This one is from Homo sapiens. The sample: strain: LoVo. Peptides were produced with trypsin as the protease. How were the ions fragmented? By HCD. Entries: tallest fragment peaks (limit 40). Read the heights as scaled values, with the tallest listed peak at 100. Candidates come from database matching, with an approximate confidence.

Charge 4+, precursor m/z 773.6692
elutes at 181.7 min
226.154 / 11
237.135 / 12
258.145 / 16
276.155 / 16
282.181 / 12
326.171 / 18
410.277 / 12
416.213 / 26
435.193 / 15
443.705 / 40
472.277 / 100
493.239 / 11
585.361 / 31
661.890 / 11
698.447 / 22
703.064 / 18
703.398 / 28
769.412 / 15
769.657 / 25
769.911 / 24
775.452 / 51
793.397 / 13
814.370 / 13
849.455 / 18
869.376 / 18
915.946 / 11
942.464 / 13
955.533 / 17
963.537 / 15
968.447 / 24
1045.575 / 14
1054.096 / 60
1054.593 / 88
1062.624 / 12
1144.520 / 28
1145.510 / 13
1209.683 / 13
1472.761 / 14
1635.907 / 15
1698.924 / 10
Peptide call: [Carbamyl]-KGYEEVHVPALKPKPFGSEEQLLPVEK, 90%
Mods: carbamylation on the N-terminus
Molecular formula: C142H223N35O42
Monoisotopic mass: 3090.6390 Da
Backbone bonds with an ion: 9 of 26
Taxon: Homo sapiens
Residues whose order the peaks leave open: K1-H7, P9-K12, P13-K14, P15-E19, E20-Q21, P24-V25, E26-K27
Peaks accounted for:
226.154 / 11 "internal KP"
237.135 / 12 "internal VH"
258.145 / 16 "y2-H2O"
276.155 / 16 "y2"
282.181 / 12 "internal PAL"
326.171 / 18 "internal PVE"
410.277 / 12 "internal PALK"
416.213 / 26 "?"
435.193 / 15 "b7-NH3(2+)"
443.705 / 40 "b7(2+)"
472.277 / 100 "y4"
493.239 / 11 "b8(2+)"
585.361 / 31 "y5"
661.890 / 11 "?"
698.447 / 22 "y6"
703.064 / 18 "y19(3+)"
703.398 / 28 "y19(3+) 13C"
769.412 / 15 "parent-NH3(4+)"
769.657 / 25 "parent-NH3(4+) 13C"
769.911 / 24 "parent-NH3(4+) 13C2"
775.452 / 51 "?"
793.397 / 13 "?"
814.370 / 13 "?"
849.455 / 18 "y15(2+)"
869.376 / 18 "b7-NH3"
915.946 / 11 "?"
942.464 / 13 "?"
955.533 / 17 "y8"
963.537 / 15 "?"
968.447 / 24 "b8-NH3"
1045.575 / 14 "y19-NH3(2+)"
1054.096 / 60 "y19(2+)"
1054.593 / 88 "y19(2+) 13C"
1062.624 / 12 "?"
1144.520 / 28 "?"
1145.510 / 13 "?"
1209.683 / 13 "?"
1472.761 / 14 "y13"
1635.907 / 15 "?"
1698.924 / 10 "b15-H2O"